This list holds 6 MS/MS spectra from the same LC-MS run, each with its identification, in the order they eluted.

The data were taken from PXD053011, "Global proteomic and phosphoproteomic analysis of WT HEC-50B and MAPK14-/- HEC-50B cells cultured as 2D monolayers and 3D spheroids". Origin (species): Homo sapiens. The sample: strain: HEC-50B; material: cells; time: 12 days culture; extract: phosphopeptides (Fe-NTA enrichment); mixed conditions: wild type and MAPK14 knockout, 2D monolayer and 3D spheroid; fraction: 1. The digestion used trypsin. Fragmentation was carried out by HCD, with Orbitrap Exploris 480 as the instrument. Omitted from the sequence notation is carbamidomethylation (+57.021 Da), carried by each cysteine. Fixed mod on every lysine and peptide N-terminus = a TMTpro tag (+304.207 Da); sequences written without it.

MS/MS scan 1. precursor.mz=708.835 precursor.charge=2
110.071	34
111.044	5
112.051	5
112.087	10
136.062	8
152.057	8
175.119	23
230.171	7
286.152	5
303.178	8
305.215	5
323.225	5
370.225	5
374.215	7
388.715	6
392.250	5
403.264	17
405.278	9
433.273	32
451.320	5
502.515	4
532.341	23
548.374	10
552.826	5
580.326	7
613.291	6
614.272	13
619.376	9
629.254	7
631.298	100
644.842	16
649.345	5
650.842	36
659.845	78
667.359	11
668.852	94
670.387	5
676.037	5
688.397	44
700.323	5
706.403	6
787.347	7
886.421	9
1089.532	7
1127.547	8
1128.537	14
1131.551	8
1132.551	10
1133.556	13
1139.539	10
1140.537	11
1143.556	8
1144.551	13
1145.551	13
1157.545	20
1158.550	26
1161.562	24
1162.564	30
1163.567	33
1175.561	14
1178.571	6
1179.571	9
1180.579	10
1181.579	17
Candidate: QVSS[+79.9663]PCAQR
Estimated confidence: secure
Explained peaks:
imm(R-NH3)	112.087
y1	175.119
y2-NH3	286.152
y2	303.178
cleaved tag	305.215
y3	374.215
a1	405.278
b1	433.273
b2	532.341
y5-NH3	614.272
b3	619.376
y5	631.298
parent-H3PO4(2+)	659.845
b4-H3PO4	688.397
parent-NH3(2+)	700.323
y7-H3PO4	787.347
y8-H3PO4	886.421

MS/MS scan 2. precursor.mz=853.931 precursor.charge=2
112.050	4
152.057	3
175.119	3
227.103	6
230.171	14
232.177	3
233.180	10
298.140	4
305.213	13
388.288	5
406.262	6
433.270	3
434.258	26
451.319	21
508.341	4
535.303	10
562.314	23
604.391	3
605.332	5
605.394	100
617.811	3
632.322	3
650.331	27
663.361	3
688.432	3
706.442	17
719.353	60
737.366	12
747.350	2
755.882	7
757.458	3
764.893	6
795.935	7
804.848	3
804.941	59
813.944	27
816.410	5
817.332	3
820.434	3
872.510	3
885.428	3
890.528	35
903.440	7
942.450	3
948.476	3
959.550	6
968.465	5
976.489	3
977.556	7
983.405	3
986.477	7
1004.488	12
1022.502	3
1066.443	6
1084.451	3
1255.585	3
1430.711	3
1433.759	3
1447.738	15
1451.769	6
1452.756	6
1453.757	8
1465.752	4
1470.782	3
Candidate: ETDS[+79.9663]PSTPGK
Estimated confidence: secure
Explained peaks:
cleaved tag	305.213
a1	406.262
b1	434.258
y1	451.319
y2	508.341
b2	535.303
y3	605.394
b3-H2O	632.322
b3	650.331
y4-H2O	688.432
y4	706.442
b4-H3PO4	719.353
parent-H3PO4(2+)	804.941
b5-H3PO4	816.410
b4	817.332
y6-H2O	872.510
y6	890.528
b6-H3PO4	903.440
y7-H3PO4	959.550
b6-H2O	983.405
b7-H3PO4	1004.488
b7-H2O	1084.451
y9-H2O	1255.585

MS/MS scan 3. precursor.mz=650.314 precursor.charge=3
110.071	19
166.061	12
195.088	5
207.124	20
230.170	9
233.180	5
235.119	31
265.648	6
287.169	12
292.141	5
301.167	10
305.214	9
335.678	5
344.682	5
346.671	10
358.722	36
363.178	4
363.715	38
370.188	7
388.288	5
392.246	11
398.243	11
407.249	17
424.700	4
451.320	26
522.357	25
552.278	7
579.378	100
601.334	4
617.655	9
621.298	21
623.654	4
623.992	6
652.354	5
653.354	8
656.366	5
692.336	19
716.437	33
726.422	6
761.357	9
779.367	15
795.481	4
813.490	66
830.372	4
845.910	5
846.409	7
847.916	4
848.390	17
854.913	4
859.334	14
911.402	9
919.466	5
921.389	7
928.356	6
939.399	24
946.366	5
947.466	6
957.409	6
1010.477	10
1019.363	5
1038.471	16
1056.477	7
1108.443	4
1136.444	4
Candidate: SCS[+79.9663]ASCVPHGAK
Estimated confidence: secure
Explained peaks:
imm(H)	110.071
internal HG	195.088
internal PH-CO	207.124
internal PH	235.119
internal PHG	292.141
cleaved tag	305.214
y4(2+)	358.722
internal PHGA	363.178
b1	392.246
y5(2+)	407.249
y1	451.320
y2	522.357
b2	552.278
y3	579.378
parent-H3PO4(3+)	617.655
b3-H3PO4	621.298
b4-H3PO4	692.336
y4	716.437
b5-H3PO4	779.367
y5	813.490
b5-H2O	859.334
b6-H3PO4	939.399
b6-H2O	1019.363
b7-H3PO4	1038.471
a7	1108.443
b7	1136.444

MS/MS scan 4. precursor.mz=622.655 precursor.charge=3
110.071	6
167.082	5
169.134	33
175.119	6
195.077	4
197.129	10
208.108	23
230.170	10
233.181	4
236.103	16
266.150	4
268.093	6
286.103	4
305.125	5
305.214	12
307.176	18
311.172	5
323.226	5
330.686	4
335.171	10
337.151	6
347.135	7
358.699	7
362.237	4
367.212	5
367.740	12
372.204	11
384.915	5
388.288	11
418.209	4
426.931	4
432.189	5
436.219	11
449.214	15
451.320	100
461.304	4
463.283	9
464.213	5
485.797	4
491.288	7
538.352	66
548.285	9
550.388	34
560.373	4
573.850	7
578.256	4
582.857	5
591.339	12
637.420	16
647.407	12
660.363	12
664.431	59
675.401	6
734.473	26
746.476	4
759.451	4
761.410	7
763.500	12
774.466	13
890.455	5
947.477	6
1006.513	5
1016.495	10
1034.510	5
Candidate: GTQS[+79.9663]TEGSPVSK
Estimated confidence: probable
Also possible: GTQST[+79.9663]EGSPVSK [outside chance]
The doubt is over which residue is modified.
Explained peaks under the best match:
cleaved tag	305.214
b1	362.237
y4(2+)	367.740
y1	451.320
b2	463.283
y2	538.352
b3	591.339
y3	637.420
b4-H3PO4	660.363
y4	734.473
b5-H3PO4	761.410
b6-H3PO4	890.455
b7-H3PO4	947.477
b8-H3PO4	1034.510

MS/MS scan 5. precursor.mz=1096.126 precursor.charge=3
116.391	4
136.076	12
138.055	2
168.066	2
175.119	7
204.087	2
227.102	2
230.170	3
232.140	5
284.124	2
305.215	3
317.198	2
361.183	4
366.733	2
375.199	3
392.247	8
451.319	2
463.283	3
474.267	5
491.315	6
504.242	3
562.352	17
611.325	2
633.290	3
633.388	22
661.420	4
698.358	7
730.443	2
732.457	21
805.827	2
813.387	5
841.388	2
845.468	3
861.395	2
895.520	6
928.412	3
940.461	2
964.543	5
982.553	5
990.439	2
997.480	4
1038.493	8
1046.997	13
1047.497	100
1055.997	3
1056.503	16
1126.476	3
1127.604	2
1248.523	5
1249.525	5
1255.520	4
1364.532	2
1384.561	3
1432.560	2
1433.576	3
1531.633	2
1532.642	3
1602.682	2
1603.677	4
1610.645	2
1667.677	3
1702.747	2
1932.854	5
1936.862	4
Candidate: SAVAVYSYSCEGPEEES[+79.9663]EDDSHLEGR
Estimated confidence: secure
Explained peaks:
imm(Y)	136.076
y1	175.119
y2	232.140
internal EGP	284.124
cleaved tag	305.215
y3	361.183
b1	392.247
b2	463.283
y4	474.267
b3	562.352
y5	611.325
b4	633.388
y6	698.358
b5	732.457
y14-H3PO4(2+)	805.827
y7	813.387
b6	895.520
y8	928.412
b7-H2O	964.543
b7	982.553
y10-H3PO4	1126.476
b8-H2O	1127.604
y11-H3PO4	1255.520
y12-H3PO4	1384.561
y14-H3PO4	1610.645
y15-H3PO4	1667.677

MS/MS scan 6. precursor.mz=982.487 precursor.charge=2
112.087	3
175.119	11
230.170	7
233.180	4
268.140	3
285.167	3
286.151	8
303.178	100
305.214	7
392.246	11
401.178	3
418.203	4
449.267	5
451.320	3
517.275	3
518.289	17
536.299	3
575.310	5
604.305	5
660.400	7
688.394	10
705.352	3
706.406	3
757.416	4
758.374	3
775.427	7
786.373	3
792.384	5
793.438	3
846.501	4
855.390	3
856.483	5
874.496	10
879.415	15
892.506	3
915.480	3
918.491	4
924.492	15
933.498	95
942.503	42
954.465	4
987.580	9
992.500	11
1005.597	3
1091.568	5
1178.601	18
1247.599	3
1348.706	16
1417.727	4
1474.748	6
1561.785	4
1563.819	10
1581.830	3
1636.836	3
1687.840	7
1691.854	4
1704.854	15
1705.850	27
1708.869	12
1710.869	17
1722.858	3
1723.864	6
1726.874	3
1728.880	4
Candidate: SGS[+79.9663]GISVISSTSVDQR
Estimated confidence: secure
Explained peaks:
imm(R-NH3)	112.087
y1	175.119
y2-H2O	285.167
y2-NH3	286.151
y2	303.178
cleaved tag	305.214
b1	392.246
y3-NH3	401.178
y3	418.203
b2	449.267
y4	517.275
b3-H3PO4	518.289
b4-H3PO4	575.310
y5	604.305
b5-H3PO4	688.394
y6	705.352
a5	758.374
b6-H3PO4	775.427
b5	786.373
y7	792.384
b6-H2O	855.390
b7-H3PO4	874.496
y8	879.415
parent-H3PO4(2+)	933.498
b7-H2O	954.465
b8-H3PO4	987.580
y9	992.500
y10	1091.568
y11	1178.601
y13	1348.706
y14-H3PO4	1417.727
y15-H3PO4	1474.748
b14-H3PO4	1563.819